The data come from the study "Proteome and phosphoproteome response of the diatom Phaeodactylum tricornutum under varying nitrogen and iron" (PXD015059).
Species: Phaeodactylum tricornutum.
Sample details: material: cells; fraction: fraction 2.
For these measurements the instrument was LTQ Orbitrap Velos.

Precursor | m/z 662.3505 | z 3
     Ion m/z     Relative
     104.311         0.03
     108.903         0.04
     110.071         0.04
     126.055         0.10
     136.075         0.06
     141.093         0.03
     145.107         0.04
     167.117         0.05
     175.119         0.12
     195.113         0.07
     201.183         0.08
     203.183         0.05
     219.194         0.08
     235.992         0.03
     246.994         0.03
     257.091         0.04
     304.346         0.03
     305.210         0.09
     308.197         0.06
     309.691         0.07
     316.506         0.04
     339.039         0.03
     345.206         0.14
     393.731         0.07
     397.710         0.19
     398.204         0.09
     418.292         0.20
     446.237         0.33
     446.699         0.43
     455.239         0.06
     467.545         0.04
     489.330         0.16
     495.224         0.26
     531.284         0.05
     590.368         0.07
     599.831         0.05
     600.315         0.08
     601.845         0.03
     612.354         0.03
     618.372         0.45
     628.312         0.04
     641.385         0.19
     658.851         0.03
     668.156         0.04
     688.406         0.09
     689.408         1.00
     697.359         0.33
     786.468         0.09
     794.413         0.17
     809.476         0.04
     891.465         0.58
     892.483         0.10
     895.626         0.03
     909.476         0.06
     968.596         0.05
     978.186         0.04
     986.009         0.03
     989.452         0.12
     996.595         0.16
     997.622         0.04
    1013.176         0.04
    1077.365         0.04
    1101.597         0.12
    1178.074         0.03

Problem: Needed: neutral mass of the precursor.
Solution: Result 1984.030 Da; calc: (m/z − 1.00728) × 3.

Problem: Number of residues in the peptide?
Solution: It contains 16 residues.

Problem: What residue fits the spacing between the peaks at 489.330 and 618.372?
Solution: The difference is 129.042, which corresponds to glutamate (E), residue mass 129.043.

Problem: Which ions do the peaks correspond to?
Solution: 175.119 y1; 531.284 y5; 446.699 y8^2; 989.452 y9; 495.224 y9^2; 418.292 b1; 489.330 b2; 618.372 b3; 689.408 b4; 786.468 b5; 996.595 b7; 600.315 y6-98; 697.359 y7-98; 794.413 y8-98; 397.710 y8-98^2; 891.465 y9-98; 446.237 y9-98^2; 1101.597 y11-98; 599.831 y12-98^2; 590.368 a3; 968.596 a7; 167.117 internal PP-28; 195.113 internal PP; 308.197 internal PPL; 305.210 tag ion; 892.483 y9-98 iso1

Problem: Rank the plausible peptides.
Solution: (itraq8)-LAEAPPLPPPS(ph)GGLER (prob. 99%)

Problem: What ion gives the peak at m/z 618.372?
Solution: m/z 618.372 is assigned as b3, that is, the first 3 residues (LAE), charge 1+.

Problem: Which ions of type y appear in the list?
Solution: y1, y5, y8 and y9.

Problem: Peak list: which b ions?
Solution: b1, b2, b3, b4, b5 and b7.